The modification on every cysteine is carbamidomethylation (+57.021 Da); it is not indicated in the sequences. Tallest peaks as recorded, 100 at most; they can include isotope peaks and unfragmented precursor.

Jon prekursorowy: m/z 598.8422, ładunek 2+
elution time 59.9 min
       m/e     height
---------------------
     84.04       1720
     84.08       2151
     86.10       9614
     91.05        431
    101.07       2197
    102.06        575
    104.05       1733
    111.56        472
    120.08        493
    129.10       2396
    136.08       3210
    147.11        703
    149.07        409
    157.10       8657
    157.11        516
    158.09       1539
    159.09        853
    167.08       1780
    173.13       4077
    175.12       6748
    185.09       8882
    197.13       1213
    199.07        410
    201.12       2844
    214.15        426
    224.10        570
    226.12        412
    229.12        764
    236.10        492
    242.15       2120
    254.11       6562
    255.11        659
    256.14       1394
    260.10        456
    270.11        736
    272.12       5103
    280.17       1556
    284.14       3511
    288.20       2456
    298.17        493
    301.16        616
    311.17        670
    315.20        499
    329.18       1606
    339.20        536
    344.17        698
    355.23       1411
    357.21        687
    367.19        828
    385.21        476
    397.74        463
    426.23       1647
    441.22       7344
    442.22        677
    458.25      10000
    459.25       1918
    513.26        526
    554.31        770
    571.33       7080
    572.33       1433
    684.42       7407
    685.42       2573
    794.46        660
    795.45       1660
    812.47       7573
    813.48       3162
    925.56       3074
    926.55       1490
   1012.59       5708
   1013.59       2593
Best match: SPSLQLLPWR
ID confidence: very high, 99%
Also possible: none in contention
PTMs: none
Formula: C56H89N15O14
Mass error: -1.2 ppm
Share of listed intensity explained: 85%
Cleavages seen: 7 of 9
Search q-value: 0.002
Protein: RelA-associated inhibitor (PPP1R13L, Q8WUF5)
Protein positions: 280-289
Species: Homo sapiens
Cleavage: one end was not made by the enzyme
Peak annotations: 84.04 [immonium Q-17] | 86.10 [immonium L/I] | 101.07 [immonium Q] | 157.10 [a2] | 157.11 [y1-18] | 158.09 [y1-17] | 159.09 [immonium W] | 167.08 [b2-18] | 173.13 [int SL-28] | 175.12 [y1] | 185.09 [b2] | 201.12 [int SL] | 214.15 [int LQ-28] | 242.15 [int LQ] | 254.11 [b3-18] | 255.11 [b3-18 iso1] | 256.14 [int PW-28] | 272.12 [b3] | 280.17 [int PSL-18] | 284.14 [int PW] | 298.17 [int PSL] | 311.17 [int SLQ-18] | 329.18 [int SLQ] | 344.17 [y2-17] | 355.23 [int LQL] | 357.21 [a4] | 367.19 [b4-18] | 385.21 [b4] | 426.23 [int PSLQ] | 441.22 [y3-17] | 458.25 [y3] | 459.25 [y3 iso1] | 513.26 [b5] | 554.31 [y4-17] | 571.33 [y4] | 572.33 [y4 iso1] | 684.42 [y5] | 685.42 [y5 iso1] | 795.45 [y6-17] | 812.47 [y6] | 813.48 [y6 iso1] | 925.56 [y7] | 1012.59 [y8] | 1013.59 [y8 iso1]

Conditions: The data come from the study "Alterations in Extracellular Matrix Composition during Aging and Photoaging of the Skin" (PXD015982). The sample is from Homo sapiens. Sample details: material: skin, inner arm (sun-protected). Enzymatic digestion was performed using trypsin. Which instrument? LTQ Orbitrap Velos.